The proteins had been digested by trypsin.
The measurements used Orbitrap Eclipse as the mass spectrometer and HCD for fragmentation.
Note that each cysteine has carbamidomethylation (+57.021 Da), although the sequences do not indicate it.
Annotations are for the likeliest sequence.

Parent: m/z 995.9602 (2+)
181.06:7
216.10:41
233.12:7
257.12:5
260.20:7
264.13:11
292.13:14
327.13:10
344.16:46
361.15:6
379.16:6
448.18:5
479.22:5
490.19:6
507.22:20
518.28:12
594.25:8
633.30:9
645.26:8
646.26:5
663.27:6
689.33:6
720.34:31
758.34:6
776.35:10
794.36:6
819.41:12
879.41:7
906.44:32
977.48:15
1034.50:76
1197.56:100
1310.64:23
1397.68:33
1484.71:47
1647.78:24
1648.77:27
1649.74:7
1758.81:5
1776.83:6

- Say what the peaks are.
  y2 260.20
y4 518.28
y5 633.30
y6 720.34
y7 819.41
y8 906.44
y9 977.48
y10 1034.50
y11 1197.56
y12 1310.64
y13 1397.68
y14 1484.71
y15 1647.78
b2 216.10
b3 344.16
b4 507.22
b5 594.25
b7 794.36
y16-17 1758.81
y16-18^2 879.41
b3-17 327.13
b4-17 490.19
b6-18 663.27
b7-18 776.35
a4 479.22
internal-QQ 257.12
internal-QY-28 264.13
internal-QY 292.13
internal-QYS-18 361.15
internal-QYS 379.16
y15 isotope 1648.77

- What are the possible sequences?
  1) SQQYSSIYGASVSDEELK - very high, 99%

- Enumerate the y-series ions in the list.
  y2, y4, y5, y6, y7, y8, y9, y10, y11, y12, y13, y14 and y15.

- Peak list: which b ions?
  b2, b3, b4, b5 and b7.

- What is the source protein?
  Coiled-coil-helix-coiled-coil-helix domain containing 3 (Chchd3, G3HH22), residues 46 to 63.